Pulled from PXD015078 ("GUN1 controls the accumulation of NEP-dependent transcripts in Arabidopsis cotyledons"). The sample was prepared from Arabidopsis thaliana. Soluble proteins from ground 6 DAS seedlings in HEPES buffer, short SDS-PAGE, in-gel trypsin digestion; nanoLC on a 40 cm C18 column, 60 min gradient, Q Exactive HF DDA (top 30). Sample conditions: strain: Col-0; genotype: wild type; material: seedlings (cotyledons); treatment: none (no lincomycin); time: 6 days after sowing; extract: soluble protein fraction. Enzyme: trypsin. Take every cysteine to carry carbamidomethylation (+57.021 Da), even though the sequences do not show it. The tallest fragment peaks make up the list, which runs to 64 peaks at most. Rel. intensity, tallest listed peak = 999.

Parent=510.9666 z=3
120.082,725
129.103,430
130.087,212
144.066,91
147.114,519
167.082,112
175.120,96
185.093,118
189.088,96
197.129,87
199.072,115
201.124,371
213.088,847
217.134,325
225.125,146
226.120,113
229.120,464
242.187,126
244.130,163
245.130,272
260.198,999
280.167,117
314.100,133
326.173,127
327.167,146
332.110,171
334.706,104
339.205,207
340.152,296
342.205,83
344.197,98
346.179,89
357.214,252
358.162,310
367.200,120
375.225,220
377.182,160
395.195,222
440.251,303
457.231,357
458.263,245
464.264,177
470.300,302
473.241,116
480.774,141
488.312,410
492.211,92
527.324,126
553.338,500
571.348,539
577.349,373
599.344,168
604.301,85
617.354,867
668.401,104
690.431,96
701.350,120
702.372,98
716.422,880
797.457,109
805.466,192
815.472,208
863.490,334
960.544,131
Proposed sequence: DKLITPFVELDIK
Estimated confidence: confident
Close rivals: none close
Modifications: none; Chemical formula: C72H119N15O21; Theoretical neutral mass: 1529.8705 Da; Precursor mass error: +4.9 ppm; Backbone bonds with an ion: 11 of 12; Observed mass: 1529.878 Da; Order not shown by the fragments: D1-K2
Marked peaks: imm(F) (120.082), y1-H2O (129.103), y1-NH3 (130.087), y1 (147.114), int. VE-CO (201.124), int. PF-CO (217.134), b2-H2O (226.120), int. VE (229.120), y2-H2O (242.187), b2 (244.130), int. PF (245.130), y2 (260.198), b6^2 (334.706), b3-H2O (339.205), int. ELD-H2O (340.152), int. VEL (342.205), int. PFV (344.197), int. TPF (346.179), b3 (357.214), int. ELD (358.162), y3 (375.225), int. VELD (457.231), b4 (470.300), int. PFVE (473.241), y8^2 (480.774), y4 (488.312), b5-H2O (553.338), b5 (571.348), y5-H2O (599.344), y5 (617.354), b6 (668.401), int. PFVELD (701.350), y6 (716.422), b7-H2O (797.457), b7 (815.472), y7 (863.490), y8 (960.544)